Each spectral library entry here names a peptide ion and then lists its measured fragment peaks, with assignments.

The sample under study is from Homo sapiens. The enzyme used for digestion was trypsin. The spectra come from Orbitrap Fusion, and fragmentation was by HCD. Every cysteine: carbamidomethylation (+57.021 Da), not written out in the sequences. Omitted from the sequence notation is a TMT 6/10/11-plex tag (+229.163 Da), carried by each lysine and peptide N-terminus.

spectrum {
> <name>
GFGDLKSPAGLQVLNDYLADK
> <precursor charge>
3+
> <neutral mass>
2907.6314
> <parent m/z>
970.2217
107.839   92
173.453   91
173.462   159
230.170   641 cleaved tag
287.191   79 b1
376.275   916 y1
491.303   291 y2
538.827   144 b6 2+
562.340   470 y3
582.343   157 b7 2+
600.315   163
606.309   460 b4
652.395   84
666.391   172 b9 2+
666.890   199 b9 2+ isotope
675.425   335 y4
694.902   250 b10 2+
695.403   298 b10 2+ isotope
719.395   73 b5
723.336   71
737.446   178
737.946   198
751.442   329 b11 2+
801.474   189
815.472   876 b12 2+
815.974   999 b12 2+ isotope
838.487   468 y5
851.006   70
851.511   100
865.007   372 b13 2+
865.508   715 b13 2+ isotope
921.549   308 b14 2+
938.448   282
938.950   463
949.535   108
953.513   223 y6
963.035   67
964.549   286 p-NH3 3+
964.880   606 p-NH3 3+ isotope
978.570   89 b15 2+
979.068   187 b15 2+ isotope
1036.085   274 b16 2+
1036.585   511 b16 2+ isotope
1067.557   507 y7
1076.665   95
1104.117   119
1117.614   110 b17 2+
1152.176   119 y17 2+
1152.670   215 y17 2+ isotope
1163.688   106 b7
1174.654   157
1180.640   421 y8
1267.187   103 b20 2+
1267.688   227 b20 2+ isotope
1279.713   156 y9
1280.716   172 y9 isotope
1340.745   100
1367.743   88
1368.751   143
1376.263   285
1407.766   95 y10
1408.772   97 y10 isotope
1578.874   77
1746.966   91
}
Confidence: 0.99

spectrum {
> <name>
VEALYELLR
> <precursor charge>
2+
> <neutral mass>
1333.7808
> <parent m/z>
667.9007
102.055   75 imm(E)
110.071   58
112.087   39 imm(R-NH3)
120.081   81
136.076   175 imm(Y)
156.113   42
158.092   80 y1-NH3
173.150   37
173.457   250
175.119   707 y1
188.160   34
227.176   42 internal LL
230.170   552 cleaved tag
248.181   105
271.177   120 y2-NH3
288.203   67 y2
293.113   66 internal YE
301.244   189 a1
329.238   303 b1
343.254   31
359.029   89
376.275   164
384.259   99 y3-NH3
401.286   256 y3
403.237   42
406.197   33 internal LYE
430.285   61 a2
436.589   31
458.281   281 b2
467.759   31
524.299   33
529.320   242 b3
575.332   30
614.407   41 a4
629.009   48
629.345   49
642.402   502 b4
645.397   30
646.885   36
658.890   104 p-H2O 2+
693.394   92 y5
750.406   29
751.398   33
777.477   46
778.463   30
805.466   418 b5
864.488   52
877.516   347 y7
906.511   75 a6
922.030   37
933.509   42
934.509   999 b6
988.547   33 y8-H2O
989.537   31 y8-NH3
1006.557   542 y8
1019.595   32 a7
1047.593   518 b7
1105.625   229
1159.636   91
1160.666   147 b8
1162.641   89
1176.663   365
1177.661   826
1179.669   956
}
Confidence: 0.99

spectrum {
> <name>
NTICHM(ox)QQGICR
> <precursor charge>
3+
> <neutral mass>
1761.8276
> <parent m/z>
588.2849
110.071   548 imm(H)
133.043   181 imm(C(cam))
173.451   35
173.461   175
175.119   122 y1
230.170   99 cleaved tag
248.181   123
265.678   47
270.101   31
318.123   61 y2-NH3
335.149   44 y2
344.214   47 b1
382.716   75
414.223   222
428.220   327 b5 2+
432.266   32
445.261   234 b2
448.233   31 y3
465.260   42
469.739   162
478.254   34
491.238   85 y8-CH4SO 2+
501.738   104 b6 2+
505.255   239 y4
510.253   44
514.319   37
523.239   58 y8 2+
530.351   41 a3
533.768   75
536.615   31
538.601   74
540.334   33 b3-H2O
555.813   321
558.345   390 b3
561.275   171
565.769   39 b7 2+
566.950   999 p-CH4SO 3+
568.930   37
569.128   59
569.528   47
582.609   67 p-NH3 3+
616.288   82 y5-NH3
626.305   71
627.368   114
629.798   55 b8 2+
633.314   231 y5
658.310   52 b9 2+
690.381   83 a4
717.375   39
718.376   704 b4
733.406   31
743.362   74
744.346   170 y6-NH3
761.372   450 y6
763.367   56
771.867   55
772.864   58
827.380   35
827.447   32
844.409   500 y7-CH4SO
855.437   77 b5
908.407   74 y7
981.467   112 y8-CH4SO
1141.495   42 y9-CH4SO
}
Confidence: 0.99

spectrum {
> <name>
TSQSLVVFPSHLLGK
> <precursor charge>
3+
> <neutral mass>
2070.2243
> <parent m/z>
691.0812
110.071   300 imm(H)
120.081   234 imm(F)
136.075   39
173.453   70
173.463   80
223.155   50 internal HL-CO
230.170   150 cleaved tag
248.181   40
251.150   83 internal HL
294.156   85
304.140   56 internal PSH-H2O
308.168   37
322.151   72 internal PSH
364.710   109
366.178   50
373.715   112
376.275   131 y1
398.766   165 y5 2+
423.250   206
433.297   639 y2
435.234   91 internal PSHL
441.223   29
442.282   31 y6 2+
447.273   30
472.784   109
490.808   261 y7 2+
545.375   41
546.314   72 b3
546.381   999 y3
548.319   51 internal PSHLL
564.342   126 y8 2+
613.878   30 y9 2+
615.330   88 b4-H2O
633.340   226 b4
659.466   554 y4
670.402   35
684.389   30
685.083   46 p-H2O 3+
692.893   91
697.887   109 b11-H2O 2+
706.891   104 b11 2+
718.432   53 a5
746.425   591 b5
749.360   42
749.939   33
763.433   84 b12 2+
796.525   155 y5
817.501   47 a6
819.977   37 b13 2+
820.479   65 b13 2+ isotope
844.494   29
845.494   799 b6
883.558   188 y6
943.562   32
944.562   828 b7
957.558   40
962.597   29 y7-H2O
980.609   626 y7
1063.635   64 a8
1091.630   537 b8
1127.677   140 y8
1226.746   61 y9
1257.700   57 b10-H2O
1275.716   147 b10
}
Confidence: 0.99